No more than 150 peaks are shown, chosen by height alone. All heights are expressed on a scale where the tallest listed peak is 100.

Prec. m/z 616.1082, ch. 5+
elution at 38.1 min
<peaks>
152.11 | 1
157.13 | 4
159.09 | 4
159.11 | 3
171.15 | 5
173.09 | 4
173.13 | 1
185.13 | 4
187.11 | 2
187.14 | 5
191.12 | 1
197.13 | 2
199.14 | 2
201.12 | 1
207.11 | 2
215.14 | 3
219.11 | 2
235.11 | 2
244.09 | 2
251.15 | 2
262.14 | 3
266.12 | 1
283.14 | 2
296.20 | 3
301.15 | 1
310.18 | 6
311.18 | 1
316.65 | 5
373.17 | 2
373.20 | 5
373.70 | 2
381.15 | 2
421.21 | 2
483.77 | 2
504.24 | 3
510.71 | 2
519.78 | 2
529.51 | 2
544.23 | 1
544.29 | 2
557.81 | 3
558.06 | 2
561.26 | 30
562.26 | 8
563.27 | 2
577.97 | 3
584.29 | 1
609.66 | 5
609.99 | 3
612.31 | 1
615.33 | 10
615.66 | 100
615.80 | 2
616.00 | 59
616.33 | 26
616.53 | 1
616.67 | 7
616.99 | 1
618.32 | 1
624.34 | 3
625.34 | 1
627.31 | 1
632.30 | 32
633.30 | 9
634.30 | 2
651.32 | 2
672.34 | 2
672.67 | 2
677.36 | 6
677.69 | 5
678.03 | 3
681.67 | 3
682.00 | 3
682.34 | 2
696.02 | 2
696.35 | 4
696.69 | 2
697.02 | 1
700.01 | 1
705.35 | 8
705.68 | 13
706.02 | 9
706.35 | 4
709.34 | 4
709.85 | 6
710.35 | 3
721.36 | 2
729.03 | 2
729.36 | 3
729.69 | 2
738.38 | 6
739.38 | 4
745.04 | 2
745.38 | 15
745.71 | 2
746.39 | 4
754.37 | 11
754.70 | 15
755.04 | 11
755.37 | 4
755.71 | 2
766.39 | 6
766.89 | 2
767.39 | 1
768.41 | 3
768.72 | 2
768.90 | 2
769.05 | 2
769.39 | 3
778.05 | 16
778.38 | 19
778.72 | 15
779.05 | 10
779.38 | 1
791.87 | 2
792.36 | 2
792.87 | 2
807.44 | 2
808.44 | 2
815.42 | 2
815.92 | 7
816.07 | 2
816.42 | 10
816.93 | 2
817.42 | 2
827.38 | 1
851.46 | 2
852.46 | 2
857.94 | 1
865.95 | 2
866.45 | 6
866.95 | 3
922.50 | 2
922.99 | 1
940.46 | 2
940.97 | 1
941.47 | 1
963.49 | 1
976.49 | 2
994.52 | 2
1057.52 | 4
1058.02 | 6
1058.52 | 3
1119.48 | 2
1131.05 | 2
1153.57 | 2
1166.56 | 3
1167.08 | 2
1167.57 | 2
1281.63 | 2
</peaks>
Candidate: TAQEGDHGSHVYTKALLAYAFALAGNQDK - very strong
PTMs: none; Calculated monoisotopic mass: 3075.5050 Da; Explained intensity: 44%; Neutral mass: 3075.505 Da
What each peak is:
262.14	y2
504.24	y4
561.26	y5
632.30	y6
316.65	y6(2+)
745.38	y7
373.20	y7(2+)
816.42	y8
963.49	y9
173.09	b2
301.15	b3
510.71	b10(2+)
1119.48	b11
791.87	b15(2+)
940.46	b18(2+)
627.31	b18(3+)
681.67	b19(3+)
1057.52	b20(2+)
705.35	b20(3+)
1131.05	b21(2+)
754.37	b21(3+)
1166.56	b22(2+)
778.05	b22(3+)
373.17	y3-NH3
544.23	y5-NH3
283.14	b3-H2O
157.13	internal AL-CO
185.13	internal AL
191.12	internal AF-CO
207.11	internal AY-CO
219.11	internal AF
235.11	internal AY
244.09	internal QD
373.70	y7(2+) M+1
562.26	y5 M+1
563.27	y5 M+2
633.30	y6 M+1
634.30	y6 M+2
682.00	b19(3+) M+1
682.34	b19(3+) M+2
705.68	b20(3+) M+1
706.02	b20(3+) M+2
706.35	b20(3+) M+3
746.39	y7 M+1
754.70	b21(3+) M+1
755.04	b21(3+) M+2
755.37	b21(3+) M+3
778.38	b22(3+) M+1
778.72	b22(3+) M+2
779.05	b22(3+) M+3
817.42	y8 M+1
940.97	b18(2+) M+1
941.47	b18(2+) M+2
1058.02	b20(2+) M+1
1058.52	b20(2+) M+2
1167.08	b22(2+) M+1
1167.57	b22(2+) M+2

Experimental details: Conditions of this sample: material: plasma. Peptides were generated by digestion with trypsin. Fragmentation mode: HCD.